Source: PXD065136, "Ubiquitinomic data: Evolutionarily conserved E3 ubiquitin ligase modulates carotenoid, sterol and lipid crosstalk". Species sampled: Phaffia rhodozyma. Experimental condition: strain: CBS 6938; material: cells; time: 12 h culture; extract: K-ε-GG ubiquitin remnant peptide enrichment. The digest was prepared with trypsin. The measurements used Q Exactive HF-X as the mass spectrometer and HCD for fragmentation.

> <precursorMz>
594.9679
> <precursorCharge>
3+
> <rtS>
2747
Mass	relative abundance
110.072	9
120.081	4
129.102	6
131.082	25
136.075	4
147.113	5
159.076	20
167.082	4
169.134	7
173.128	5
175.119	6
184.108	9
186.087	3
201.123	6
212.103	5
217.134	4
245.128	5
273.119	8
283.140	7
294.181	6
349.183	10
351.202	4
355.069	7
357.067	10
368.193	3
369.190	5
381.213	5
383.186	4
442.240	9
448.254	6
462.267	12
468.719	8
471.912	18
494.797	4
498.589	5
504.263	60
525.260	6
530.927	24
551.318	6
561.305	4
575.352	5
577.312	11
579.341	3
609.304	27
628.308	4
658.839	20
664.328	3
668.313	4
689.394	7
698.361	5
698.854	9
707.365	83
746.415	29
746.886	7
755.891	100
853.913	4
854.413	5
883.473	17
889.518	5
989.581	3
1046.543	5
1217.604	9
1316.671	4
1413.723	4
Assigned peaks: 175.119 y1, 349.183 y3, 462.267 y4, 575.352 y5, 689.394 y6, 746.415 y7, 883.473 y8, 442.240 y8^2+, 1046.543 y9, 1217.604 y11, 609.304 y11^2+, 1316.671 y12, 658.839 y12^2+, 1413.723 y13, 707.365 y13^2+, 755.891 y14^2+, 504.263 y14^3+, 159.076 b2, 273.119 b3, 698.361 y13-H2O^2+, 698.854 y13-NH3^2+, 746.886 y14-H2O^2+, 131.082 a2, 245.128 a3, 173.128 internal-IS-CO, 184.108 internal-NP-CO, 186.087 internal-AN, 201.123 internal-IS, 212.103 internal-NP, 283.140 internal-ANP, 294.181 internal-PPV, 351.202 internal-PPVG, 368.193 internal-PVGN, 628.308 internal-PPVGNY, 668.313 internal-PVGNYH, 110.072 imm(H), 136.075 imm(Y)
Best candidate: SANPPVGNYHGNIISSR
Est. probability: 99%
Modified residues: none
Chemical formula: C76H119N25O25
Theoretical neutral mass: 1781.8809 Da
Precursor error: +0.5 ppm
Share of listed intensity explained: 76%
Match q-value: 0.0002
Neutral mass: 1781.882 Da
Residues whose order the peaks leave open: S1-A2, G7-N8